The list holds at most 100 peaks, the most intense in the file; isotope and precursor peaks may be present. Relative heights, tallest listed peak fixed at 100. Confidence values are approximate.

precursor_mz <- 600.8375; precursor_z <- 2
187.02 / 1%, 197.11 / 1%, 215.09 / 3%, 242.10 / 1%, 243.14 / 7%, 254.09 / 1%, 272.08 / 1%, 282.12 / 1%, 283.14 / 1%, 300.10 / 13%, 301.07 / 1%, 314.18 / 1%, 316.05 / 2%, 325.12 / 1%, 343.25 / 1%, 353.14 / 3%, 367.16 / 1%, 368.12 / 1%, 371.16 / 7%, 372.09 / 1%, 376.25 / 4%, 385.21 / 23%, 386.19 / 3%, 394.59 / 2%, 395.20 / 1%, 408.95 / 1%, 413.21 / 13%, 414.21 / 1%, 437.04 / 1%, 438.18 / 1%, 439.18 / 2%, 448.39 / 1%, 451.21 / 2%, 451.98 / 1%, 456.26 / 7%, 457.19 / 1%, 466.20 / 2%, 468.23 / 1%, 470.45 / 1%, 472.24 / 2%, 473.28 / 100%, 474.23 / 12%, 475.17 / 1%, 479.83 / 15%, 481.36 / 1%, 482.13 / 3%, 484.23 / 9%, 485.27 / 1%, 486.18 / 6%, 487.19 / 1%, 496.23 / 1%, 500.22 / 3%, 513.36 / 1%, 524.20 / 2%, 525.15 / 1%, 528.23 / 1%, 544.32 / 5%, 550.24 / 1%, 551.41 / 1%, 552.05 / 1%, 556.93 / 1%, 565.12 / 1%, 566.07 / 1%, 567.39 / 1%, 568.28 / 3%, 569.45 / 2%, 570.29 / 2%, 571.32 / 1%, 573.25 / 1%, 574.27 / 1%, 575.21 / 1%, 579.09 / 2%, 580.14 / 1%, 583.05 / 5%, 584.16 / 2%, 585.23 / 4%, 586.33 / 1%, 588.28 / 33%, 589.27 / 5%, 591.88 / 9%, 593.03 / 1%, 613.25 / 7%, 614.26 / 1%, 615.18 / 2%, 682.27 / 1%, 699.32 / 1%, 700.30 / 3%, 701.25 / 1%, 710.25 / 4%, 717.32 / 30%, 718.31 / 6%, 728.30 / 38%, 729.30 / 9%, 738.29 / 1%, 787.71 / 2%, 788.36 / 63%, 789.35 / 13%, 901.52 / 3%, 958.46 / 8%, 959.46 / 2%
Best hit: IEGIAEDPK[+229.1629]
Posterior probability: 99%
Molecular formula: C50[13C]4H90N11[15N]O18
Bond coverage: 8 of 8
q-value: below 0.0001
Protein match: Consortin (CNST, Q6PJW8)
Protein positions: 414-422
Organism: Homo sapiens
Neutral mass: 1199.660 Da
Order taken from the database: none
Fragment assignments: 215.09 [a2]; 243.14 [b2]; 300.10 [b3]; 376.25 [y1]; 385.21 [a4]; 394.59 [y5^2]; 413.21 [b4]; 414.21 [b4 M+1]; 466.20 [b5-H2O]; 473.28 [y2]; 474.23 [y2 M+1]; 479.83 [y7^2]; 484.23 [b5]; 485.27 [b5 M+1]; 544.32 [y8^2]; 585.23 [a6]; 588.28 [y3]; 589.27 [y3 M+1]; 591.88 [precursor-H2O^2]; 613.25 [b6]; 614.26 [b6 M+1]; 710.25 [b7-H2O]; 717.32 [y4]; 718.31 [y4 M+1]; 728.30 [b7]; 729.30 [b7 M+1]; 788.36 [y5]; 789.35 [y5 M+1]; 901.52 [y6]; 958.46 [y7]; 959.46 [y7 M+1]

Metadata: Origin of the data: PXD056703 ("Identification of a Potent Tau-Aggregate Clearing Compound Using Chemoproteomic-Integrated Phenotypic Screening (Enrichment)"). Source organism: Homo sapiens. Sample conditions: strain: SH-SY5Y; material: cell lysate; extract: streptavidin enrichment of probe-labelled proteins. Peptides were produced with trypsin as the protease. MS2 spectra: CID, acquired on Orbitrap Fusion Lumos. Fragments were measured at unit resolution, so match them within 0.5 m/z.